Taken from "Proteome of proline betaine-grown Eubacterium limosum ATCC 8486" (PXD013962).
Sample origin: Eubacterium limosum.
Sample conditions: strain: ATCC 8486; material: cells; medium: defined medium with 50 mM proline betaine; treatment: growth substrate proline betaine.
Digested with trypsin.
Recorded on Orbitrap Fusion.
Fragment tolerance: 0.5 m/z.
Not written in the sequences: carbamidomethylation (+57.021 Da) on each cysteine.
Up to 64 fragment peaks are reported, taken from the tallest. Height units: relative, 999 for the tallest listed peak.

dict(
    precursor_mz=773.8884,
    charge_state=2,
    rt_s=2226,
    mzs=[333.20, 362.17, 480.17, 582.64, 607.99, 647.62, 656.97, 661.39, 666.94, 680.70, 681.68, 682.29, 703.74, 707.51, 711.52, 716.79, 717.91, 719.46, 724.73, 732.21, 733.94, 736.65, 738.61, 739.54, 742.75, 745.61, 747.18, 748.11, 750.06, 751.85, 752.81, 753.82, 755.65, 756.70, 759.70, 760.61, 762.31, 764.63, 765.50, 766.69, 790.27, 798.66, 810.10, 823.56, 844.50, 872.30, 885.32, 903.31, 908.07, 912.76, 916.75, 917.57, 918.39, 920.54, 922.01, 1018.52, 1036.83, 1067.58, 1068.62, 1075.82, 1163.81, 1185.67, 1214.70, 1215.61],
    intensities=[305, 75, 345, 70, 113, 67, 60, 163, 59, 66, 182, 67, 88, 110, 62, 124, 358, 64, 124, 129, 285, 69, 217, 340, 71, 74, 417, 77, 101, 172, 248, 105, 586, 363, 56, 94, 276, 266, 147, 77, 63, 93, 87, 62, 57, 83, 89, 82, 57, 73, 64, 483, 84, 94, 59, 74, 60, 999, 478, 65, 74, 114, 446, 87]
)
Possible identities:
1. NAFFPFSFNISQK, confident, 99%
Modifications: none; Molecular formula: C75H103N17O19; Monoisotopic mass: 1545.7616 Da; Precursor mass error: +0.4 ppm; Bonds covered: 5 of 12; Species: Eubacterium limosum; Residues the ladder does not order: N1-A2, P5-F6, S7-I10, S11-K13
Assignments:
333.20,b3
362.17,y3
480.17,b4
607.99,y10++
681.68,y11++
719.46,y6-NH3
823.56,y7
1067.58,y9
1068.62,y9 13C
1185.67,b10
1214.70,y10
1215.61,y10 13C